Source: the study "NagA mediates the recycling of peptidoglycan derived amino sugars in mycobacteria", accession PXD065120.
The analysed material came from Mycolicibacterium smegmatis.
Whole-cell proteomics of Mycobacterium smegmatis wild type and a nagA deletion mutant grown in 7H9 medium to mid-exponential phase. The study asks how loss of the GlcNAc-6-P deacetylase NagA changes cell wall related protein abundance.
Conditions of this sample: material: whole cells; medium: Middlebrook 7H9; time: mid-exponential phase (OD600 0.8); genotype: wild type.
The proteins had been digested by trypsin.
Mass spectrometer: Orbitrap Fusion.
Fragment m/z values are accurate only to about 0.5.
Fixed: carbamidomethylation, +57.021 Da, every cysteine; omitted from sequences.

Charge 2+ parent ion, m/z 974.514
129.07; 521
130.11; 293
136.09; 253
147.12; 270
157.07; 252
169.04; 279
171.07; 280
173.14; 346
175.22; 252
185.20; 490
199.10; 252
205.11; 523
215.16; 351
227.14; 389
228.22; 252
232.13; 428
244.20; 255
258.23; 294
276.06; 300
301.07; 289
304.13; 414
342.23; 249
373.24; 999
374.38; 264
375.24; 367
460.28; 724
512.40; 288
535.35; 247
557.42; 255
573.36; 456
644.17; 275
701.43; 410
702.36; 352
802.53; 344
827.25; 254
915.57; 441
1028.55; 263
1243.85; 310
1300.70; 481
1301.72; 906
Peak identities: y1-H2O+ (129.07), y1+ (147.12), b2+ (205.11), y2-H2O+ (258.23), y2+ or a3+ (276.06), b3+ (304.13), y3+ (373.24), y3+ 13C (374.38), b4+ (375.24), y4+ (460.28), b5+ (535.35), y5+ (573.36), y7+ (701.43), y8+ (802.53), y9+ (915.57), y10+ (1028.55), y12+ (1243.85), y13+ (1300.70)
Peptide candidates:
- FGVACIGSQLLTGALSPEK: 99%
Calculated monoisotopic mass: 1947.0135 Da
Share of listed intensity explained: 51%
Bond coverage: 14 of 18
Species: Mycolicibacterium smegmatis
Observed mass: 1947.013 Da
Residues the ladder does not order: F1-G2, S8-Q9, G13-A14, P17-E18